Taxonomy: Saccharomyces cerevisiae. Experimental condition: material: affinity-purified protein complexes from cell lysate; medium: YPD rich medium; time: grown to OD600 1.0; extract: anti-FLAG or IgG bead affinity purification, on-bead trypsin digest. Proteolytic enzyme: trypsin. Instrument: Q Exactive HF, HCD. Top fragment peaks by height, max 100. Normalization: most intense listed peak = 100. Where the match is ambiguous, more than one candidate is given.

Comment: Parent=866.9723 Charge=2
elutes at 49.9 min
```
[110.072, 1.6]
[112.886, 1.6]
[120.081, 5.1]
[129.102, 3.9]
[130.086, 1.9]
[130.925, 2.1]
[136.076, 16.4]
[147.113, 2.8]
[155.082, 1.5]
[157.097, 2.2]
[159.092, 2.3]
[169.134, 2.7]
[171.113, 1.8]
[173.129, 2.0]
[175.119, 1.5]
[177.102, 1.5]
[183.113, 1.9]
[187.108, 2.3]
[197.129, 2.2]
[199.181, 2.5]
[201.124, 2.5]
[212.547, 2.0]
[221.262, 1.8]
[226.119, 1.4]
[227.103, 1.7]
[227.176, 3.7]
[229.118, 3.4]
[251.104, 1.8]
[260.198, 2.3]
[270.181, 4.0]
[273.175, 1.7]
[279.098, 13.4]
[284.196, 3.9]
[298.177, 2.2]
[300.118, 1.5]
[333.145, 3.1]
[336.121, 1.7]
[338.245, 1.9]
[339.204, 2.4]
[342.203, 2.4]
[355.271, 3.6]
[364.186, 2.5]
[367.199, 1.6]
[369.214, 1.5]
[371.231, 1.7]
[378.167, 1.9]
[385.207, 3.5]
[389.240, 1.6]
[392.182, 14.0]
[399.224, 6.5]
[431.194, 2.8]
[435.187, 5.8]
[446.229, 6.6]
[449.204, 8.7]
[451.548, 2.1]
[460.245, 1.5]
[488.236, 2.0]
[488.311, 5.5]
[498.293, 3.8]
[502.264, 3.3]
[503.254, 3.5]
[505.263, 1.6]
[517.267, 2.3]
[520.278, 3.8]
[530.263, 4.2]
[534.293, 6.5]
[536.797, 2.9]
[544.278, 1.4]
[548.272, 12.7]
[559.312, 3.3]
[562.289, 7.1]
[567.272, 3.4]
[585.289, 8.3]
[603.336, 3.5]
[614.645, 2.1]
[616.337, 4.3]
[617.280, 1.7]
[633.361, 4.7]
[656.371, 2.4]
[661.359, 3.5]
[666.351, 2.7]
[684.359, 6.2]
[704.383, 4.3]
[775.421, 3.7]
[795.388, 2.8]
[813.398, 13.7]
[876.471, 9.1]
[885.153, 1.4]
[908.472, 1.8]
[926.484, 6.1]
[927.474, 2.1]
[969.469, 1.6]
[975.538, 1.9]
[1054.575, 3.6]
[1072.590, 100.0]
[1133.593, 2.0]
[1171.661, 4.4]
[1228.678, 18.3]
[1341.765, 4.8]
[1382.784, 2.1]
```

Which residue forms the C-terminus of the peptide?
Lysine, K.

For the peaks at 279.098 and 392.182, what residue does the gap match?
Here the gap is 113.084, a match for leucine or isoleucine (L/I) with its residue mass of 113.084.

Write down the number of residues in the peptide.
The peptide has 16 residues.

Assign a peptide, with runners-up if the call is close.
YDILGVPVTATDVEIK
Assignment confidence: almost certain, 99%

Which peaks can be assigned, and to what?
1072.590,y10
1228.678,y12
136.076,imm(Y)
392.182,b3
279.098,b2
876.471,y8
585.289,int(PVTATD)
562.289,b5
534.293,a5
399.224,int(DILG)
488.311,y4
1341.765,y13
633.361,a6
1171.661,y11
704.383,y6
270.181,int(LGV)
129.102,y1-H2O
284.196,int(ILG)
775.421,y7
227.176,int(IL)
1054.575,y10-H2O
603.336,y5
661.359,b6
229.118,int(DI)
536.797,y10^2
147.113,y1
169.134,int(VP-CO)
199.181,int(IL-CO)
201.124,int(VT)
364.186,a3
342.203,int(DIL)
260.198,y2
197.129,int(VP)
157.097,int(GV)
298.177,int(PVT)
173.129,int(VT-CO)
130.086,y1-NH3
183.113,int(VT-H2O)
975.538,y9
171.113,int(LG)
251.104,a2
371.231,y3-H2O
505.263,b4
389.240,y3
369.214,int(PVTA)
544.278,b5-H2O